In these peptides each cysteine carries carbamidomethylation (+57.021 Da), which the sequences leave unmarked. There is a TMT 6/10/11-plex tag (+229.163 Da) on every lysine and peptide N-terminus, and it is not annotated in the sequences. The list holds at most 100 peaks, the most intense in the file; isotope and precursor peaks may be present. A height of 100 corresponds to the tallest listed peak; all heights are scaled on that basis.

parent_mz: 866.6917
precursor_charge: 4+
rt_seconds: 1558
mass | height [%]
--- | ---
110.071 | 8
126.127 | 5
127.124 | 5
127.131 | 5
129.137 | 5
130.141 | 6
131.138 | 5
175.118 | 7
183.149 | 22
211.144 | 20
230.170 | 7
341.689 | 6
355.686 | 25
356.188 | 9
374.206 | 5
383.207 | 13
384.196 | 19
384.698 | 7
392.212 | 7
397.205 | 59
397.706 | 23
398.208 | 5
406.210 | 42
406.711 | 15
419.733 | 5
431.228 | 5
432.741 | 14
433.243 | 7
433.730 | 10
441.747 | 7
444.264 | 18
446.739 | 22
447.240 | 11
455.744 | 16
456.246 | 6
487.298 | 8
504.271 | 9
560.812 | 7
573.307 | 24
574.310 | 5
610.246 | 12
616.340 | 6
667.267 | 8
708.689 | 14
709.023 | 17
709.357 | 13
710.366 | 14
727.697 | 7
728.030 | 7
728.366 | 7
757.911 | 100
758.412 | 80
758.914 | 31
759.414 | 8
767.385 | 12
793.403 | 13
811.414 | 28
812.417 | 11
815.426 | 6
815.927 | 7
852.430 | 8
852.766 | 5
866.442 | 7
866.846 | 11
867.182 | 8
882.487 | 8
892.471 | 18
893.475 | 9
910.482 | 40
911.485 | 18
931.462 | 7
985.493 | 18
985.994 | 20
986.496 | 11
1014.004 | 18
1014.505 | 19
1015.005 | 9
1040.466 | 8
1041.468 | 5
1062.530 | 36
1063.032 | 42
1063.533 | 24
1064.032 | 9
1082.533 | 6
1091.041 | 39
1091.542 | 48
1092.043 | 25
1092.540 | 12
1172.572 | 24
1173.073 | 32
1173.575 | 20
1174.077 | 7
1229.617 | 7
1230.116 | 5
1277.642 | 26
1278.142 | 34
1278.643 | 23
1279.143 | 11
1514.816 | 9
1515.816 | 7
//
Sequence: VDEHTVPLYGPGPNEDPKEWEEALQR [very strong]
Intensity explained: 89% | Bonds covered: 17 of 25 | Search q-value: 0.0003 | Source protein: Nucleoporin NUP57 (NUP57, G0S0R2) | Location: 106-131 | Species: Chaetomium thermophilum | Measured neutral mass: 3462.738 Da | Residues the ladder does not order: V1-D2, P13-E15, P17-E19, W20-E21, A23-Q25
Peak annotations: 110.071 imm H | 126.127 reporter ion | 127.124 reporter ion | 127.131 reporter ion | 129.137 reporter ion | 130.141 reporter ion | 131.138 reporter ion | 175.118 y1 | 183.149 int. PL-CO | 211.144 int. PL | 230.170 tag ion | 355.686 b4++ | 356.188 b4++ isotope | 374.206 int. PLY | 397.205 b5-H2O++ | 397.706 b5-H2O++ isotope | 398.208 b5-H2O++ 2nd isotope | 406.210 b5++ | 406.711 b5++ isotope | 431.228 int. PLYG | 444.264 b2 | 446.739 b6-H2O++ | 447.240 b6-H2O++ isotope | 455.744 b6++ | 456.246 b6++ isotope | 487.298 y4 | 504.271 b7++ | 560.812 b8++ | 573.307 b3 | 574.310 b3 isotope | 610.246 int. PGPNED | 616.340 y5 | 708.689 y16+++ | 709.023 y16+++ isotope | 709.357 y16+++ 2nd isotope | 710.366 b4 | 727.697 y17+++ | 728.030 y17+++ isotope | 728.366 y17+++ 2nd isotope | 757.911 y10++ | 758.412 y10++ isotope | 758.914 y10++ 2nd isotope | 759.414 y10++ 3rd isotope | 793.403 b5-H2O | 811.414 b5 | 812.417 b5 isotope | 815.426 y11++ | 815.927 y11++ isotope | 882.487 a6 | 892.471 b6-H2O | 893.475 b6-H2O isotope | 910.482 b6 | 911.485 b6 isotope | 931.462 y7 | 985.493 y14++ | 985.994 y14++ isotope | 986.496 y14++ 2nd isotope | 1014.004 y15++ | 1014.505 y15++ isotope | 1015.005 y15++ 2nd isotope | 1062.530 y16++ | 1063.032 y16++ isotope | 1063.533 y16++ 2nd isotope | 1064.032 y16++ 3rd isotope | 1082.533 y17-NH3++ | 1091.041 y17++ | 1091.542 y17++ isotope | 1092.043 y17++ 2nd isotope | 1092.540 y17++ 3rd isotope | 1172.572 y18++ | 1173.073 y18++ isotope | 1173.575 y18++ 2nd isotope | 1174.077 y18++ 3rd isotope | 1277.642 y20++ | 1278.142 y20++ isotope | 1278.643 y20++ 2nd isotope | 1279.143 y20++ 3rd isotope | 1514.816 y10 | 1515.816 y10 isotope

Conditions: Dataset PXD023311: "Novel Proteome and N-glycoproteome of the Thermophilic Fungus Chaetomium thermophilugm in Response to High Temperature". Organism: Thermochaetoides thermophila. Experimental condition: strain: CGMCC 3.17990; material: mycelium; medium: CCM medium; time: 3 days growth; temperature: 30, 50 and 55 °C mixed in one TMT set; fraction: 7. Proteolysis: trypsin. Acquisition: HCD on Q Exactive Plus.